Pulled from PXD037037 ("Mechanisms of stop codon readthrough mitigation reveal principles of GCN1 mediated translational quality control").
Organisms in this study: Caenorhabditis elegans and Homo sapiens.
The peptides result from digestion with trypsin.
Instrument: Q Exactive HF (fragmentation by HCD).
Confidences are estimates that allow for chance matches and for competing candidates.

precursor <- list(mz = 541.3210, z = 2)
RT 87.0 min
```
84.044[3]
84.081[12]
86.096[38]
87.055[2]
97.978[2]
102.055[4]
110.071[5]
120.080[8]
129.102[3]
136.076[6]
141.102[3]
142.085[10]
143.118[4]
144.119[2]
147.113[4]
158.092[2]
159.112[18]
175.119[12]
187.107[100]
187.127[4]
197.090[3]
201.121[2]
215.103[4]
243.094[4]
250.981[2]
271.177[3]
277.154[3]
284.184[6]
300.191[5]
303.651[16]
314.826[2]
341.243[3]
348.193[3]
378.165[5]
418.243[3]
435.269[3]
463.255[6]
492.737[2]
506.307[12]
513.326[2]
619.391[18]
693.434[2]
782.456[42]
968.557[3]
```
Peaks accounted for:
m/z 86.096: Imm-L/I
m/z 120.080: Imm-F
m/z 136.076: Imm-Y
m/z 158.092: y1-NH3
m/z 175.119: y1
m/z 271.177: y2-NH3
m/z 277.154: int YL
m/z 300.191: b2
m/z 348.193: int YLA
m/z 418.243: y3-NH3
m/z 435.269: y3
m/z 463.255: b3
m/z 506.307: y4
m/z 619.391: y5
m/z 782.456: y6
m/z 968.557: y7
Shortlist:
1. LK(cm)YLAFLR	more likely than not, 75%
2. another sequence or form	less likely, 25%
Observed mass: 1080.627 Da